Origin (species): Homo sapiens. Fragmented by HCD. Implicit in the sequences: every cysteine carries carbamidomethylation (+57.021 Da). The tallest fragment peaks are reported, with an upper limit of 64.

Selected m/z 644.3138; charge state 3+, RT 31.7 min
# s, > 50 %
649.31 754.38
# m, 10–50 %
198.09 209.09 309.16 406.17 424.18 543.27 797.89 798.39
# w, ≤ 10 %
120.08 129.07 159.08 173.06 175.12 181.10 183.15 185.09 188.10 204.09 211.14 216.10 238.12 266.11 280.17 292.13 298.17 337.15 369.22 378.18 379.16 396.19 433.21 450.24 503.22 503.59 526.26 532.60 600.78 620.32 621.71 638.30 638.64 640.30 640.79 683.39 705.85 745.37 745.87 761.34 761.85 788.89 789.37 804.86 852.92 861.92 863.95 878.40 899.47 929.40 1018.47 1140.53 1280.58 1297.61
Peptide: (pyro)-QPGASPLPDGESEASRPPR (prob. 99%)
Modified residues: cyclisation to pyroglutamate on the N-terminus | Monoisotopic mass: 1929.9181 Da | Bond coverage: 12 of 18 | Protein match: Brevican core protein (BCAN, Q96GW7) | Position in protein: 516-534 | Residues the ladder does not order: Q1-P2, G10-E11, S12-E13, A14-R16
Fragment matches: int(GA) at 129.07, int(AS) at 159.08, int(DG) at 173.06, y1+ at 175.12, a2+ at 181.10, int(PL-CO) at 183.15, int(SP) at 185.09, int(GAS-H2O) at 198.09, b2+ at 209.09, int(PL) at 211.14, int(GAS) at 216.10, a3+ at 238.12, b3+ at 266.11, int(SPL-H2O) at 280.17, int(SPL) at 298.17, a4+ at 309.16, b4+ at 337.15, y3+ at 369.22, a5+ at 396.19, b5-H2O+ at 406.17, b5+ at 424.18, y8++ at 450.24, b6-H2O+ at 503.22, y10++ at 543.27, y11++ at 600.78, p-H2O+++ at 638.30, p-NH3+++ at 638.64, y12-H2O++ at 640.30, y12-NH3++ at 640.79, y12++ at 649.31, y6+ at 683.39, y13++ at 705.85, y14-H2O++ at 745.37, y14-NH3++ at 745.87, y14++ at 754.38, y15-H2O++ at 788.89, y15-NH3++ at 789.37, y15++ at 797.89, y15++ M+1 at 798.39, y17-H2O++ at 852.92, y17++ at 861.92, y8+ at 899.47, y12-NH3+ at 1280.58, y12+ at 1297.61